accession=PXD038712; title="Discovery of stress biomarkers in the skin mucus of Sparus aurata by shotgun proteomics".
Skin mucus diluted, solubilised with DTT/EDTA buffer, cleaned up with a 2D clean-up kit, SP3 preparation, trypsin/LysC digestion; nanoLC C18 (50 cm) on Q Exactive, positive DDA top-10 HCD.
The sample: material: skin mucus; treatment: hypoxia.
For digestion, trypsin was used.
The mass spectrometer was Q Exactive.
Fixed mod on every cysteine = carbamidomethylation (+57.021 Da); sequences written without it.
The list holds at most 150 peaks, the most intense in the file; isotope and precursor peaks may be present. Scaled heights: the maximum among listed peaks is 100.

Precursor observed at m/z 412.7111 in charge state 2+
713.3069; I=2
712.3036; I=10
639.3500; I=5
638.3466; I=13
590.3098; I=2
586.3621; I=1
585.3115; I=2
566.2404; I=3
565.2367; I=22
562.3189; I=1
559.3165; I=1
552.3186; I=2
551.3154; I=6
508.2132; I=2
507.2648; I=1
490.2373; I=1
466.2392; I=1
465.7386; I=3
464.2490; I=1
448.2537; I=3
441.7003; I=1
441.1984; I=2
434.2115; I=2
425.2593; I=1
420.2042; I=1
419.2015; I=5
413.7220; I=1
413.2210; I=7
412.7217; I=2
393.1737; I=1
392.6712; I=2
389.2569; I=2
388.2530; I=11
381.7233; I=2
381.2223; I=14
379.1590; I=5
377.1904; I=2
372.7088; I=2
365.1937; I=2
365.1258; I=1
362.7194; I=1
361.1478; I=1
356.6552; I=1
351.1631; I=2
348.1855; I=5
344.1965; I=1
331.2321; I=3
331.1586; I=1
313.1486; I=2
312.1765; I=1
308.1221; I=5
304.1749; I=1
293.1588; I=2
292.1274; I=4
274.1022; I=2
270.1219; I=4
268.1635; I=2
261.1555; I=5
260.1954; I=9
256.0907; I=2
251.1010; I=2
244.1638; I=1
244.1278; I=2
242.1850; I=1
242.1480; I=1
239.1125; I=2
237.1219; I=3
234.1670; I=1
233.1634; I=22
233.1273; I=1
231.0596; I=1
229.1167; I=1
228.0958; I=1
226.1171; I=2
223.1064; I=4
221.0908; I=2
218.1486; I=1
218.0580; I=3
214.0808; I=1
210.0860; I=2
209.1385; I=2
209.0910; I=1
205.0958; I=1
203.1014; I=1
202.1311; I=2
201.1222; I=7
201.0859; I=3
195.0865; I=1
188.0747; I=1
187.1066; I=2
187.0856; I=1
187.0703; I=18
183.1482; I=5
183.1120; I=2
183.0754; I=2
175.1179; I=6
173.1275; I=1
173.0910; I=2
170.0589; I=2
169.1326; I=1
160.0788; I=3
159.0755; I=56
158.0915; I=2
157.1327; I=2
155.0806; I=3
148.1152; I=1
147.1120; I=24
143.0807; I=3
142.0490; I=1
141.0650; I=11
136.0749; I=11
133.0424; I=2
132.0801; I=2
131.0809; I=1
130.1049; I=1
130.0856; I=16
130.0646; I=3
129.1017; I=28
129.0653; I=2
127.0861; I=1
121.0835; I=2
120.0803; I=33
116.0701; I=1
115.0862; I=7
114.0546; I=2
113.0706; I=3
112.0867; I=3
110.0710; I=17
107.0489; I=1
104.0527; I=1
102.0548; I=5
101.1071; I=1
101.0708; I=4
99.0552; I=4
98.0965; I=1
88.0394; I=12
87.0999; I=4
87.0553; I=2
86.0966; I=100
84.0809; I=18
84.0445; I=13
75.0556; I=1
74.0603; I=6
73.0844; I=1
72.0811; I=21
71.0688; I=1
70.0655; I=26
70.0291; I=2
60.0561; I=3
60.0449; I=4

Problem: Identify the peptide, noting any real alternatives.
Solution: DASYGALK (prob. 99%)

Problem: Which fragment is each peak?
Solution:
ion	m/z
imm. S	60.0449
imm. K-NH3	84.0809
imm. L/I	86.0966
imm. L/I M+1	87.0999
a1	88.0394
imm. K	101.1071
y1-H2O	129.1017
y1-NH3	130.0856
y1-H2O M+1	130.1049
imm. Y	136.0749
y1	147.1120
y1 M+1	148.1152
a2	159.0755
a2 M+1	160.0788
b2	187.0703
b2 M+1	188.0747
internal-GAL	242.1480
y2-H2O	242.1850
b3-H2O	256.0907
y2	260.1954
b3	274.1022
internal-YGA	292.1274
internal-SYG	308.1221
y3	331.2321
internal-ASYG	379.1590
y4	388.2530
y4 M+1	389.2569
y5	551.3154
y5 M+1	552.3186
y6	638.3466
y6 M+1	639.3500
Likely interfering peptide: LFGCSNK, charge 2, m/z 413.20; its peaks: y2 261.1555, y3 348.1855, y4 508.2132, b5 565.2367, y6 712.3036